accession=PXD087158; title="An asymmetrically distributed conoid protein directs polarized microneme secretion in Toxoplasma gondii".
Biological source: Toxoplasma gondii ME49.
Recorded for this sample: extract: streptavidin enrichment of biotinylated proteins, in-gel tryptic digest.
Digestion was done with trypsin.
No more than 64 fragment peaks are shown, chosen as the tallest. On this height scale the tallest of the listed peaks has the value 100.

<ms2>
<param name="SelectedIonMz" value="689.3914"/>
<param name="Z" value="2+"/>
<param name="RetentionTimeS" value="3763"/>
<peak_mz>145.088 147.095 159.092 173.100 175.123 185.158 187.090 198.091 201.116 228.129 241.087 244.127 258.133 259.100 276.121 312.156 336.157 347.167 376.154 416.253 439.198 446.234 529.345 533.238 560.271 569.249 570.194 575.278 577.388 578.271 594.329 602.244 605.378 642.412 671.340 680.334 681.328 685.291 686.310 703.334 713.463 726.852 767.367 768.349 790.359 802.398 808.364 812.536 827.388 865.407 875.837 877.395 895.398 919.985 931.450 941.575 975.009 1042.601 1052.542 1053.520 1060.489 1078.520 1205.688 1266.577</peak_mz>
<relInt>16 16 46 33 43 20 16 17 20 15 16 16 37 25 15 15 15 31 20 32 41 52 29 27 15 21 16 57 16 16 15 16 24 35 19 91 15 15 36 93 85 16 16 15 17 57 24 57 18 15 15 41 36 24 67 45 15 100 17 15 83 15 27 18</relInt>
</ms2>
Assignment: TAYTEVALLQLR
Assignment confidence: 90%
Competing matches: none
Modifications: none
Formula: C62H104N16O19
Monoisotopic mass: 1376.7664 Da
Precursor error: +1.4 ppm
Share of listed intensity explained: 13%
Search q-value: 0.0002
Taxon: Toxoplasma gondii
Residues whose order the peaks leave open: T1-A2, A7-L8, L9-R12
Annotation:
* 529.345 = y4
* 713.463 = y6
* 812.536 = y7
* 941.575 = y8
* 1205.688 = y10
* 336.157 = b3
Further peaks fit a co-eluting peptide: TGVM[+15.9949]GAFQSLEEVQEVGDR [z=3] - y3 347.167, y4 446.234, b6 533.238, y5 575.278, y6 703.334, b8 808.364, b9 895.398, y8 931.450, y9 1060.489